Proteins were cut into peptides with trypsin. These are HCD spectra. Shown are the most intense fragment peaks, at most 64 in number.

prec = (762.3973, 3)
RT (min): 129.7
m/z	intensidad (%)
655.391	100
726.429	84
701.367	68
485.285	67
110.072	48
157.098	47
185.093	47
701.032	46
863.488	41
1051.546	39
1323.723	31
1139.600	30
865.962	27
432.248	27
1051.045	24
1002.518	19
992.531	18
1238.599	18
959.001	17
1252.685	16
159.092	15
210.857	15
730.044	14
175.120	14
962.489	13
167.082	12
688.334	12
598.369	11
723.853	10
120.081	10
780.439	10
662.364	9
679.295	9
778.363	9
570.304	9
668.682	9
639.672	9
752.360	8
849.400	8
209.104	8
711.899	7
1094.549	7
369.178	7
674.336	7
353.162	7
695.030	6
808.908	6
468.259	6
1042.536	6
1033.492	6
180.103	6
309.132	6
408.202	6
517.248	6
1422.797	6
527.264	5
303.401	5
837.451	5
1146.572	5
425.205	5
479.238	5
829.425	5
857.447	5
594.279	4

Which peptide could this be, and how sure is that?
PSPSWGNHVAIFEHAGLPVNR [almost certain]

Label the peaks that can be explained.
110.072 imm(H), 120.081 imm(F), 157.098 a2, 159.092 imm(W), 167.082 b2-H2O, 175.120 y1, 185.093 b2, 209.104 internal HA, 309.132 internal GNH, 369.178 b4, 408.202 internal GNHV, 432.248 y8++, 468.259 y4-NH3, 485.285 y4, 517.248 b10++, 527.264 internal IFEH, 570.304 y10++, 598.369 y5, 655.391 y6, 662.364 y12++, 668.682 y18+++, 679.295 internal PSWGNH, 701.032 y19+++, 701.367 y19+++ isotope, 711.899 y13++, 726.429 y7, 730.044 y20+++, 837.451 y15++, 857.447 y16-NH3++, 863.488 y8, 865.962 y16++, 959.001 y17++, 992.531 y9, 1002.518 y18++, 1033.492 b10, 1042.536 y19-NH3++, 1051.045 y19++, 1051.546 y19++ isotope, 1139.600 y10, 1146.572 b11, 1252.685 y11, 1323.723 y12, 1422.797 y13